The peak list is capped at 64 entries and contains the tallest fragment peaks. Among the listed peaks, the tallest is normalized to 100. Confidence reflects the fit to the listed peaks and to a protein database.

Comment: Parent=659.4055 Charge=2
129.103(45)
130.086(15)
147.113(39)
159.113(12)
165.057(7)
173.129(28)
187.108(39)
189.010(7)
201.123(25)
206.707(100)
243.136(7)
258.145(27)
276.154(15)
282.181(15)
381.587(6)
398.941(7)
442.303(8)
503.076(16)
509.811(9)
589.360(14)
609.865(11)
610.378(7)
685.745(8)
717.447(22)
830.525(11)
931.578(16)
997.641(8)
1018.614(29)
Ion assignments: 147.113: y(1); 276.154: y(2); 589.360: y(5); 717.447: y(6); 830.525: y(7); 931.578: y(8); 1018.614: y(9); 509.811: y(9)++; 609.865: y(11)++; 187.108: b(2); 129.103: y(1)-H2O; 130.086: y(1)-NH3; 258.145: y(2)-H2O; 282.181: b(3)-H2O; 159.113: a(2); 173.129: int. SL-CO; 201.123: int. SL; 243.136: int. IE; 442.303: int. IKSL
Putative peptide: VSLSTIKSLIEK
Match confidence: confident, 99%
Intensity explained: 70%; Backbone bonds with an ion: 9 of 11; Species: Pyrococcus furiosus; Observed mass: 1316.796 Da; Residues whose order the peaks leave open: S8-I10

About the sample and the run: Sample from Pyrococcus furiosus. Experimental condition: material: His-tag affinity eluate from cell lysate; genotype: His-tagged rpoD (RNA polymerase subunit D); treatment: pulldown bait: His-tagged RNA polymerase; time: 12 hours growth; medium: half-strength SME with yeast extract, peptone, pyruvate; setting: 95 °C, anaerobic. enzyme=trypsin. The mass spectrometer used for acquisition was Q Exactive HF.